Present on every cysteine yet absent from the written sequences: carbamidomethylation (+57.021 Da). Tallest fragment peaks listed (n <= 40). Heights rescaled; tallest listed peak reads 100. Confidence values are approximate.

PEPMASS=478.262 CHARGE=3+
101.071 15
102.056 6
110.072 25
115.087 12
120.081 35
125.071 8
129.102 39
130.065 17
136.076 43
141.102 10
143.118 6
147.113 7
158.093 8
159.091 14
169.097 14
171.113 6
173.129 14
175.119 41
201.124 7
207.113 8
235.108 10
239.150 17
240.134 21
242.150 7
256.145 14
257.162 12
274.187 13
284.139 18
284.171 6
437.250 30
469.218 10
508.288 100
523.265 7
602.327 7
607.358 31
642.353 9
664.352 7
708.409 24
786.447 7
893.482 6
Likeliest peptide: QKPWGQTVAYVR
Probability correct: 0.99
Next best: none found
Bonds covered: 8 of 11; Order taken from the database: Q1-K2, P3-W4, G5-Q6
Fragment assignments: y1 175.12, y2 274.19, y3 437.25, y4 508.29, y5 607.36, y6 708.41, y8 893.48, b2 257.16, y1-NH3 158.09, b2-H2O 239.15, b2-NH3 240.13, b2-H2O(2+) 120.08, b3-NH3(2+) 169.10, b4-NH3 523.27, a1 101.07, int VA-CO 143.12, int VA 171.11, int TV-CO 173.13, int TV 201.12, int AY-CO 207.11, int AY 235.11, int PW-CO 256.15, int PW 284.14, int PWGQ 469.22, imm Y 136.08, imm W 159.09

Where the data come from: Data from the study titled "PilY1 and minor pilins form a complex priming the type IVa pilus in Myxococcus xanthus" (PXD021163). The sample originates from Myxococcus xanthus DK 1622. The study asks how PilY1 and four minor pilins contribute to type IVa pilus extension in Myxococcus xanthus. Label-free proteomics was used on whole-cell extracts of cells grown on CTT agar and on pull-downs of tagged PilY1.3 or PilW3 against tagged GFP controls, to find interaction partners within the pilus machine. Protease for the digest: trypsin. Note that the instrument was Q Exactive.